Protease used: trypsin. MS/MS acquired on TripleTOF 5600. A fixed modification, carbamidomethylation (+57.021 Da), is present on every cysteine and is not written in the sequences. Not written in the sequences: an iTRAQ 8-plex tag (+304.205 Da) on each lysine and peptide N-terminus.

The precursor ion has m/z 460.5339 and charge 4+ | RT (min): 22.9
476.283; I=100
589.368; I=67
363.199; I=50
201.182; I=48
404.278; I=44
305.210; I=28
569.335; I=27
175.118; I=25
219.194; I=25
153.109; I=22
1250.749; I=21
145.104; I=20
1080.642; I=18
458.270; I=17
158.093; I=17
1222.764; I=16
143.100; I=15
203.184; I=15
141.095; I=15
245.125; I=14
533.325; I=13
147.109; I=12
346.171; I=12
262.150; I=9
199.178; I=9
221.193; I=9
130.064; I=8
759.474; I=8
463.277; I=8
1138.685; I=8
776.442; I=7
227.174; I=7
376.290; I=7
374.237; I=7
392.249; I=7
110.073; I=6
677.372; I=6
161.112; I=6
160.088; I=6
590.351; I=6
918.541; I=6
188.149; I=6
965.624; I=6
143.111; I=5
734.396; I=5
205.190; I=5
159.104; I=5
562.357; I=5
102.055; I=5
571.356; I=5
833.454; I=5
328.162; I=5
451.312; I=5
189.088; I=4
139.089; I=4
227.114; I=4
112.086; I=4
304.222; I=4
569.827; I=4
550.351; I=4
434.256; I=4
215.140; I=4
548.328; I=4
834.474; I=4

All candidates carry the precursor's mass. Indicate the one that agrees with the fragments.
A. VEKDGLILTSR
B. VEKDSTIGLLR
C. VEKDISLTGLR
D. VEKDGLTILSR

Option A.

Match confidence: 99%
Assigned peaks: imm(E) = 102.055; imm(R-NH3) = 112.086; y1-NH3 = 158.093; y1 = 175.118; internal TS = 189.088; internal LI-CO = 199.178; internal LT = 215.140; internal LI = 227.174; y2-NH3 = 245.125; y2 = 262.150; tag ion = 305.210; y3-NH3 = 346.171; y3 = 363.199; a1 = 376.290; b1 = 404.278; y4-H2O = 458.270; y4 = 476.283; b2 = 533.325; b5^2+ = 569.335; y5-H2O = 571.356; y5 = 589.368; internal EKD = 677.372; internal EKDG = 734.396; y7 = 759.474; b3 = 965.624; b4 = 1080.642; a6 = 1222.764; b6 = 1250.749